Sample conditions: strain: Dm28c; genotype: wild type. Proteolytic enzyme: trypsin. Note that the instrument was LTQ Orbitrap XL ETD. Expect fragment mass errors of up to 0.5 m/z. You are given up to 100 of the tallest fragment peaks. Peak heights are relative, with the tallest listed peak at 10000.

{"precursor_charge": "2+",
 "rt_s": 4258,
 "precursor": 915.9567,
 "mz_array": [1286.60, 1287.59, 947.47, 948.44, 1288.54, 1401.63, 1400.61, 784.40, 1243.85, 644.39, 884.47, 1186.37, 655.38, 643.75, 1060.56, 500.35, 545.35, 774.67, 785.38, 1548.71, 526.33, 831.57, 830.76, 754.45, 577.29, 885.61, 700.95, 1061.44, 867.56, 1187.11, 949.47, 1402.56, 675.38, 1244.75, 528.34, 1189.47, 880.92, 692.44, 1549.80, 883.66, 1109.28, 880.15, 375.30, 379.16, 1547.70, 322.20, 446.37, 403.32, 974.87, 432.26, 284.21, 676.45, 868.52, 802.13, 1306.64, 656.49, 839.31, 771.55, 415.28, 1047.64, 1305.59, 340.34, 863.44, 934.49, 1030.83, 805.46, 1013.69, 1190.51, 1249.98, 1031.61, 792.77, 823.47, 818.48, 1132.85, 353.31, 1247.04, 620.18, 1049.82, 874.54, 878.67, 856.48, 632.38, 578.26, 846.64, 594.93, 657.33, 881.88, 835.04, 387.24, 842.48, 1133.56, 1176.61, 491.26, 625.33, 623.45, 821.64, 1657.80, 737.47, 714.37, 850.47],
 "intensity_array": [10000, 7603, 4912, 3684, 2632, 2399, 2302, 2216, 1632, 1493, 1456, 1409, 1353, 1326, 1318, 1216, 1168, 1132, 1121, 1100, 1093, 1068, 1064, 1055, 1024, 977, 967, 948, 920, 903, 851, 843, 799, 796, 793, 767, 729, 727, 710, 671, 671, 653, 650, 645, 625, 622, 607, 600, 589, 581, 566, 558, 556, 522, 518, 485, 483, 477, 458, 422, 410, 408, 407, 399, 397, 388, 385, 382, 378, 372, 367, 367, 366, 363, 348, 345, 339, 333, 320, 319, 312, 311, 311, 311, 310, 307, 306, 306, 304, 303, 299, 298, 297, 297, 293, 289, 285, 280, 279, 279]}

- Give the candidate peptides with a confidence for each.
  AVIFNPEIYEEFGFR
Probability: 99%

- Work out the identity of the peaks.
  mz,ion
322.20,y2
379.16,y3
526.33,y4
655.38,y5
784.40,y6
947.47,y7
1060.56,y8
1286.60,y10
643.75,y10 2+
1400.61,y11
700.95,y11 2+
1547.70,y12
774.67,y12 2+
284.21,b3
545.35,b5
771.55,b7
884.47,b8
1047.64,b9
1176.61,b10
1305.59,b11
528.34,b5-NH3
625.33,b6-NH3
754.45,b7-NH3
867.56,b8-NH3
403.32,a4
656.49,y5 M+1
785.38,y6 M+1
868.52,b8-NH3 M+1
885.61,b8 M+1
948.44,y7 M+1
1061.44,y8 M+1
1287.59,y10 M+1
1401.63,y11 M+1